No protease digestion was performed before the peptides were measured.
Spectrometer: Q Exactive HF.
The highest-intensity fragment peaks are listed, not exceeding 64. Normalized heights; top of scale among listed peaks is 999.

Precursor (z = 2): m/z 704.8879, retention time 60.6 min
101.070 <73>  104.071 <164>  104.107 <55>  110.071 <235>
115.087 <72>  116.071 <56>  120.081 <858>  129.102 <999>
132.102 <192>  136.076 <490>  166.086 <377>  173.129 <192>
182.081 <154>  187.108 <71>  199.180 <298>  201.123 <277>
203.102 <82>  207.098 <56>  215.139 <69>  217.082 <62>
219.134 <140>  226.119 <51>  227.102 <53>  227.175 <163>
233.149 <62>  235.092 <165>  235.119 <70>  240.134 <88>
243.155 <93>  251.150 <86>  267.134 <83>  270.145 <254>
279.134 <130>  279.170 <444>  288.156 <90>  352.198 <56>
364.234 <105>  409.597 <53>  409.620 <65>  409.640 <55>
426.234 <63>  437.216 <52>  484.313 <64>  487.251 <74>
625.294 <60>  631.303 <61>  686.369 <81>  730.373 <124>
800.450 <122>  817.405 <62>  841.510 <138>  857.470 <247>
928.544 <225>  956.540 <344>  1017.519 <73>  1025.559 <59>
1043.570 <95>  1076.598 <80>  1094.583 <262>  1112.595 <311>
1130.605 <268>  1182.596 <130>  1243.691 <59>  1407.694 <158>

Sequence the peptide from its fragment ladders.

Converting the precursor at m/z 704.8879 (2+) to neutral mass gives 1407.761 Da.

The y-ion series, read from the C-terminus, with a start of 19.018 (water plus a proton):
y1 166.086: +147.068 = F
y2 279.170: +113.084 = L/I
y 1182.596: +903.426 = an unread stretch
Subtract the last y ion from the whole peptide (MH+): 226.17 = possibly L/I + L/I

b ladder as read from the N-terminus, with a proton (1.007) as the base:
b2 227.175: +226.168 = possibly L/I + L/I
b4 484.313: +257.138 = possibly E + K, or R + T (order not shown)
b 800.450: +316.137 = an unread stretch
b 857.470: +57.020 = G
b 956.540: +99.070 = V
b 1043.570: +87.030 = S
b 1130.605: +87.035 = S
b 1243.691: +113.086 = L/I
The last b ion falls 147.07 short of MH+ minus water, which corresponds to F

Partial sequence: [gap 226.168][gap 257.138][gap 316.137]GVSSLF. Each L may be isoleucine.

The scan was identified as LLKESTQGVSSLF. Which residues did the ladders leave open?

LL accounts for the 226.168 gap (calc. 226.168).
KE accounts for the 257.138 gap (calc. 257.138).
STQ accounts for the 316.137 gap (calc. 316.138).
The whole peptide comes to 1407.761 Da, against 1407.761 measured.

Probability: 0.99
Fragment matches:
  101.07 imm(Q)
  120.08 imm(F)
  166.09 y1
  199.18 a2
  227.18 b2
  270.15 int SSL-H2O
  279.17 y2
  288.16 int SSL
  484.31 b4
  800.45 b7
  857.47 b8
  928.54 a9
  956.54 b9
  1025.56 b10-H2O
  1043.57 b10
  1112.60 b11-H2O
  1130.61 b11
  1182.60 y11
  1243.69 b12